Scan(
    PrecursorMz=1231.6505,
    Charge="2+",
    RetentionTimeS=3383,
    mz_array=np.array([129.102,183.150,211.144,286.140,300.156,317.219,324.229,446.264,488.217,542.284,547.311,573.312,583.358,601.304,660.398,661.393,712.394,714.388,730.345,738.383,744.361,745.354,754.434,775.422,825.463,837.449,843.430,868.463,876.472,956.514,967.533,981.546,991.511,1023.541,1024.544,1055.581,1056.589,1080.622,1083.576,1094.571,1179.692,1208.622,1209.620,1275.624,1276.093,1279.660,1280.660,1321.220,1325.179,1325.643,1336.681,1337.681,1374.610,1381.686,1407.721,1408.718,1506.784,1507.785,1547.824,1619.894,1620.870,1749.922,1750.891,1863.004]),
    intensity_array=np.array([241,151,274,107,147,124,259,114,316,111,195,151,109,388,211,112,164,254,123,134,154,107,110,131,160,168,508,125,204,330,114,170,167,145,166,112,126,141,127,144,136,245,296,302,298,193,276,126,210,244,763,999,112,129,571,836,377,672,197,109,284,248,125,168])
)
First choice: MAVGEILEIVAGANAFTDLTEGLK (almost certain, 99%)
Formula: C109H180N26O36S | Matched intensity: 62% | Cleavages seen: 17 of 23 | From protein: UPF0033 domain-containing protein (MMP1634, Q6LWS2) | Protein positions: 109-132 | Observed mass: 2461.286 Da | Residues the ladder does not order: M1-E5, G22-K24
Assignments: 129.102 (y1-18); 286.140 (internal-VGE); 300.156 (internal-GEI); 317.219 (y3); 446.264 (y4); 488.217 (b5); 547.311 (y5); 573.312 (a6); 601.304 (b6); 660.398 (y6); 714.388 (b7); 775.422 (y7); 843.430 (b8); 876.472 (y8); 956.514 (b9); 1023.541 (y9); 1024.544 (y9 M+1); 1055.581 (b10); 1056.589 (b10 M+1); 1094.571 (y10); 1208.622 (y11); 1209.620 (y11 M+1); 1279.660 (y12); 1280.660 (y12 M+1); 1336.681 (y13); 1337.681 (y13 M+1); 1407.721 (y14); 1408.718 (y14 M+1); 1506.784 (y15); 1507.785 (y15 M+1)

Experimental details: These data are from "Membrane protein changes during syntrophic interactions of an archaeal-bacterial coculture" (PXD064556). The study's record names Nitratidesulfovibrio vulgaris str. Hildenborough and Methanococcus maripaludis S2. Recorded for this sample: treatment: monoculture; material: whole cells; medium: CCMA medium, anaerobic, 37 °C; time: stationary phase. The peptides result from digestion with trypsin. The instrument was Orbitrap Exploris 480, and the fragmentation method was HCD.